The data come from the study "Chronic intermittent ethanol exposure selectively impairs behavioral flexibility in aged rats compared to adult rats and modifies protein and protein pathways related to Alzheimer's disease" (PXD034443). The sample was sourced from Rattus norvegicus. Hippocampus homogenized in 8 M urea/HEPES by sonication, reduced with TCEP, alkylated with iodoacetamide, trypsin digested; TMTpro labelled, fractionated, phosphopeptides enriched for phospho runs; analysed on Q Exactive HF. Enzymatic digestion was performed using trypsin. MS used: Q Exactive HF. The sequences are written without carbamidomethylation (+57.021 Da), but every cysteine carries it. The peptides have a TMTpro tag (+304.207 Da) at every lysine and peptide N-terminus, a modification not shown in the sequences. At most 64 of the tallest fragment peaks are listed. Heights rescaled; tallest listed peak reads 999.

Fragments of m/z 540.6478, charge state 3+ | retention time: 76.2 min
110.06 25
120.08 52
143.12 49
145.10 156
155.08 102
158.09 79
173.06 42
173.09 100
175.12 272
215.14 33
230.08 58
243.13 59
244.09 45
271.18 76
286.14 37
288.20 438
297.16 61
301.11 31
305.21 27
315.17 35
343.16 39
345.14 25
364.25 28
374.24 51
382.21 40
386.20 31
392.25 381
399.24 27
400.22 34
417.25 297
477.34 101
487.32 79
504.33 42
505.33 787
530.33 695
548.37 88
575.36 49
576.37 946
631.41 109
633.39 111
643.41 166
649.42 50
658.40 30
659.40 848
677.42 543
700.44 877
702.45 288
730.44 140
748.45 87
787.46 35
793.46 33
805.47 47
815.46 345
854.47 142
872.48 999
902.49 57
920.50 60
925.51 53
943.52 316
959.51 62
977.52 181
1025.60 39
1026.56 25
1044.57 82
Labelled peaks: 145.10 [internal-AT-CO]; 155.08 [internal-AT-H2O]; 158.09 [y1-NH3]; 173.06 [internal-GD]; 173.09 [internal-AT]; 175.12 [y1]; 215.14 [internal-IE-CO]; 230.08 [internal-GDG]; 243.13 [internal-IE]; 244.09 [internal-AGD]; 271.18 [y2-NH3]; 286.14 [internal-DGL]; 288.20 [y2]; 301.11 [internal-AGDG]; 305.21 [intact tag]; 343.16 [internal-GDGL]; 345.14 [internal-TAGD]; 364.25 [a1]; 392.25 [b1]; 399.24 [y3-H2O]; 400.22 [y3-NH3]; 417.25 [y3]; 477.34 [a2]; 487.32 [b2-H2O]; 505.33 [b2]; 530.33 [y4]; 548.37 [a3]; 576.37 [b3]; 643.41 [y5]; 649.42 [a4]; 659.40 [b4-H2O]; 677.42 [b4]; 700.44 [y6]; 730.44 [b5-H2O]; 748.45 [b5]; 787.46 [b6-H2O]; 805.47 [b6]; 815.46 [y7]; 854.47 [y8-H2O]; 872.48 [y8]; 902.49 [b7-H2O]; 920.50 [b7]; 925.51 [y9-H2O]; 943.52 [y9]; 959.51 [b8-H2O]; 977.52 [b8]; 1026.56 [y10-H2O]; 1044.57 [y10]
Candidate: SLATAGDGLIELR [0.99]
Modifications: only the fixed ones
Chemical formula: C64[13C]7H123N17[15N]2O23
Calculated mass: 1618.9215 Da
Error: +0.1 ppm
Intensity explained: 91%
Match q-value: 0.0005
Neutral mass: 1618.922 Da
Residues whose order the peaks leave open: none